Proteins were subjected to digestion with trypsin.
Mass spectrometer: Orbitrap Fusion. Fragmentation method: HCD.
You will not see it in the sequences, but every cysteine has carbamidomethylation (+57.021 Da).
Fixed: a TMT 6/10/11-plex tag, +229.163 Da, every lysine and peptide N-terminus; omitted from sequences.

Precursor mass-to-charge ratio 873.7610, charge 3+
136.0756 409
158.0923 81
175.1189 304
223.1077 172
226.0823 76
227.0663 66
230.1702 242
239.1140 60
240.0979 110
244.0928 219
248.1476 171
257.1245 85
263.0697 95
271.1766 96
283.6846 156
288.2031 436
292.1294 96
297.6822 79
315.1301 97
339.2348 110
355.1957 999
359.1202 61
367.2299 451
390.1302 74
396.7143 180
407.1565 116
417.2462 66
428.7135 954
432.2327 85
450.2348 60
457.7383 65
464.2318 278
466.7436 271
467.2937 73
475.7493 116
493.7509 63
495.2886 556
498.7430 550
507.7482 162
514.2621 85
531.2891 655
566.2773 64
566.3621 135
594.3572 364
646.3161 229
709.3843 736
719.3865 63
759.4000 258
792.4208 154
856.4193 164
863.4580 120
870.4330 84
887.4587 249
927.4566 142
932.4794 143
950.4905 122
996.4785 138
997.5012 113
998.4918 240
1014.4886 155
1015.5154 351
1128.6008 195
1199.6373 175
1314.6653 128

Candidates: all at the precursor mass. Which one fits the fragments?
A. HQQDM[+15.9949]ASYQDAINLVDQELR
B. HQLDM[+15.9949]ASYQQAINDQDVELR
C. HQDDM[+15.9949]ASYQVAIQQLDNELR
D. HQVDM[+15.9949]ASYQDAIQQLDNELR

D, peptide HQVDM[+15.9949]ASYQDAIQQLDNELR.

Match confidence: 99%
Peaks accounted for: 136.08 = imm. Y | 158.09 = y(1)-NH3 | 175.12 = y(1) | 230.17 = tag ion | 244.09 = int. QD | 248.15 = b(2)++ | 257.12 = int. QQ | 263.07 = int. DM[+15.9949] | 271.18 = y(2)-NH3 | 288.20 = y(2) | 292.13 = int. YQ | 297.68 = b(3)++ | 315.13 = int. QDA | 339.23 = a(1) | 355.20 = b(4)++ | 359.12 = int. DNE | 367.23 = b(1) | 407.16 = int. YQD | 417.25 = y(3) | 428.71 = b(5)++ | 464.23 = b(6)++ | 467.29 = a(2) | 495.29 = b(2) | 498.74 = b(7)-H2O++ | 507.75 = b(7)++ | 514.26 = y(4)-NH3 | 531.29 = y(4) | 566.36 = a(3) | 594.36 = b(3) | 646.32 = y(5) | 709.38 = b(4) | 759.40 = y(6) | 792.42 = b(5)-CH4SO | 856.42 = b(5) | 863.46 = b(6)-CH4SO | 870.43 = y(7)-NH3 | 887.46 = y(7) | 927.46 = b(6) | 950.49 = b(7)-CH4SO | 996.48 = b(7)-H2O | 997.50 = y(8)-H2O | 998.49 = y(8)-NH3 | 1014.49 = b(7) | 1015.52 = y(8) | 1128.60 = y(9) | 1199.64 = y(10) | 1314.67 = y(11)